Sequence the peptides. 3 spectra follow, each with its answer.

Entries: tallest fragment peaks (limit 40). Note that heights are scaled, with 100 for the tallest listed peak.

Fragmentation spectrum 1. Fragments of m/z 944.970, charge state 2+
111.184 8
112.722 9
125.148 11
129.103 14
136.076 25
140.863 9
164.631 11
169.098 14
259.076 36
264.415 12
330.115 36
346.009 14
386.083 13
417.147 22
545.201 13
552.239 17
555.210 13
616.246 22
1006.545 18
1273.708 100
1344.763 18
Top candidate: [-17.0265]-QM[+15.9949]ASQAPAVNTLTESTLK 0.90
Mods: cyclisation to pyroglutamate on the N-terminus and oxidation on M2
Explained intensity: 67%
Fragment matches: 1006.55 y9 | 1273.71 y12 | 1344.76 y13 | 259.08 b2 | 330.12 b3 | 417.15 b4 | 545.20 b5 | 616.25 b6 | 129.10 y1-H2O | 169.10 int(AP)

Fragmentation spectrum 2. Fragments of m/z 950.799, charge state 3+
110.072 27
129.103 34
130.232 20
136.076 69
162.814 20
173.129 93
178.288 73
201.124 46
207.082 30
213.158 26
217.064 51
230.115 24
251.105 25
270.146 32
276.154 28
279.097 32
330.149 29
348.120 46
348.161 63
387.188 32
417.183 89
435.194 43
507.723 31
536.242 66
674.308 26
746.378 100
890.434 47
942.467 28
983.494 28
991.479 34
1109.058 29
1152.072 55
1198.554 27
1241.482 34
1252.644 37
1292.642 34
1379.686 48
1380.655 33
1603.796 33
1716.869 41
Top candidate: SLM[+15.9949]SISNAGSGLLSHSSTLTGSPIMEEK 0.90
Mods: oxidation on M3
Explained intensity: 57%
Fragment matches: 276.15 y2 | 536.24 y4 | 746.38 y6 | 890.43 y8 | 991.48 y9 | 1292.64 y12 | 1379.69 y13 | 1603.80 y15 | 1716.87 y16 | 1152.07 y23^2+ | 201.12 b2 | 348.16 b3 | 435.19 b4 | 129.10 y1-H2O | 387.19 y3-H2O | 330.15 b3-H2O | 417.18 b4-H2O | 173.13 a2 | 110.07 H immonium

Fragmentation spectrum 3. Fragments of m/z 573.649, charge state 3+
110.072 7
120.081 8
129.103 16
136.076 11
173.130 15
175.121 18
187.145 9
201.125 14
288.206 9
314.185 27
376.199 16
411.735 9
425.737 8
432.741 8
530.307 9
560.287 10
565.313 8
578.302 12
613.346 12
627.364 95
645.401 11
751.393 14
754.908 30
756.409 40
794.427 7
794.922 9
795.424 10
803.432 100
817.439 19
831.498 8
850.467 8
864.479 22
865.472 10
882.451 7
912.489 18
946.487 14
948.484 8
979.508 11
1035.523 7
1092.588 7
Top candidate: LPSRPGAQGVEPQNLR 0.99
Mods: none
Explained intensity: 60%
Fragment matches: 175.12 y1 | 288.21 y2 | 530.31 y4 | 627.36 y5 | 314.19 y5^2+ | 756.41 y6 | 912.49 y8 | 754.91 y14^2+ | 803.43 y15^2+ | 864.48 b9 | 432.74 b9^2+ | 1092.59 b11 | 794.43 y15-H2O^2+ | 794.92 y15-NH3^2+ | 795.42 y15-NH3^2+ isotope

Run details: The protease here was trypsin. Fragment spectra were generated by HCD and measured on Orbitrap Fusion Lumos.